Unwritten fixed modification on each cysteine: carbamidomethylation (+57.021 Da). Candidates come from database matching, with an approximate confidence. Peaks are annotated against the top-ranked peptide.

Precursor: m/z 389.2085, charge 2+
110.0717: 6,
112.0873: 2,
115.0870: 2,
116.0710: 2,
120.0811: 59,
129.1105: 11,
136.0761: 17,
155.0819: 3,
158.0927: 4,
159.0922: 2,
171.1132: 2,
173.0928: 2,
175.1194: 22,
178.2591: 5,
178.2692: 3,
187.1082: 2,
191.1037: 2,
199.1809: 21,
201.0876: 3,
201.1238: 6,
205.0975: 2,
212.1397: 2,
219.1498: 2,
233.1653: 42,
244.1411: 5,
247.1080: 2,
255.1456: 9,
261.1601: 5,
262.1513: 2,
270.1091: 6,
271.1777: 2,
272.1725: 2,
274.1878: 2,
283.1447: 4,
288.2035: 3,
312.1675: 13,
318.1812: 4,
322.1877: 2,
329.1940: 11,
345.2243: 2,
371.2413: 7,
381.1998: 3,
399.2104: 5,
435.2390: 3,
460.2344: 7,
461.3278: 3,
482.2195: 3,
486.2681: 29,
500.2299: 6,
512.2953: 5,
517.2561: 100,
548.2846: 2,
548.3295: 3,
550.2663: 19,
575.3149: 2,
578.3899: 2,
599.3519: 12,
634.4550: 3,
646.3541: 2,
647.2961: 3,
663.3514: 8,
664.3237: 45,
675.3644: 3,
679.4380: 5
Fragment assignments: immonium R-NH3 = 112.0873, immonium F = 120.0811, int(GP) = 155.0819, y1-NH3+ = 158.0927, y1+ = 175.1194, int(FG) = 205.0975, a2+ = 233.1653, y2-NH3+ = 255.1456, b2+ = 261.1601, y2+ = 272.1725, y3-NH3+ = 312.1675, b3+ = 318.1812, y3+ = 329.1940, y4+ = 460.2344, y5-NH3+ = 500.2299, y5+ = 517.2561, y6-NH3+ = 647.2961, y6+ = 664.3237
Match: LFGMGPR, probability 0.99
PTMs: none | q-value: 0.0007 | From protein: DNA translocase FtsK (ftsK2, Q2K369) | Location: 245-251 | Organism: Rhizobium etli | Precursor neutral mass: 776.402 Da | Order not fixed by the main ion series: none

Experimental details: The sample analysed here came from Rhizobium etli CFN 42. Sample conditions: strain: CFN42; material: free-living cells; setting: free-living culture; time: 6 h growth; medium: minimal medium with ammonium chloride and succinate. The proteins had been digested by trypsin. Acquisition details: instrument LTQ, fragmentation HCD.